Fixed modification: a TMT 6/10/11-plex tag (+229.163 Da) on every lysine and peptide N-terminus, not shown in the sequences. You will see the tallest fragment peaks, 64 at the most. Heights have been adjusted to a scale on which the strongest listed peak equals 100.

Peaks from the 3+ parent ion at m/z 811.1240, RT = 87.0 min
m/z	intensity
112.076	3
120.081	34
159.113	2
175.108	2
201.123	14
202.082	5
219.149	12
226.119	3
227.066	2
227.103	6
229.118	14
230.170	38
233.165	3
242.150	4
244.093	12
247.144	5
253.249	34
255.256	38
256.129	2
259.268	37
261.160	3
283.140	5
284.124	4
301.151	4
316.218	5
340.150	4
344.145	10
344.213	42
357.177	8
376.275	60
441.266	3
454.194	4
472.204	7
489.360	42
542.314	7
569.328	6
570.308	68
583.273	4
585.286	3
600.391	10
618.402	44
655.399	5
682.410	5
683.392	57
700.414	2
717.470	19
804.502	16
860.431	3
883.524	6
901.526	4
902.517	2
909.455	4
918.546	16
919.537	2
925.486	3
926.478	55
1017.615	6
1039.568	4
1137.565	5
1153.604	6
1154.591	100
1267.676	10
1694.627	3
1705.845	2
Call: NPQ[Deamidated]LQDLDIFVNSVEIK
Certainty: strong
PTMs: deamidation on Q3
Elemental formula: C104[13C]8H181N23[15N]2O34
Theoretical neutral mass: 2430.3412 Da
Explained intensity: 81%
Neutral mass: 2430.350 Da
Stretches of unproven order: Q5-D6
Ion assignments:
y(1)	376.275
y(2)	489.360
y(3)	618.402
y(4)	717.470
y(5)	804.502
y(6)	918.546
y(7)	1017.615
b(1)	344.213
b(2)	441.266
b(3)	570.308
b(4)	683.392
b(6)	926.478
b(7)	1039.568
b(8)	1154.591
b(9)	1267.676
y(3)-H2O	600.391
y(6)-NH3	901.526
b(6)-NH3	909.455
b(8)-NH3	1137.565
a(1)	316.218
a(3)	542.314
a(4)	655.399
internal-DL-CO	201.123
internal-NS	202.082
internal-FV-CO	219.149
internal-PQ[Deamidated]	227.103
internal-DL	229.118
internal-IF-CO	233.165
internal-LQ	242.150
internal-QD	244.093
internal-FV	247.144
internal-IF	261.160
internal-VNS-H2O	283.140
internal-VNS	301.151
internal-DLD	344.145
internal-LQD	357.177
internal-QDLD	472.204
internal-PQ[Deamidated]LQD	583.273
imm. F	120.081
whole tag	230.170

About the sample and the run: The sample material stems from Lathyrus oleraceus subsp. oleraceus. Sample details: material: seed protein isolate. Digestion enzyme: trypsin. The mass spectrometer was Q Exactive.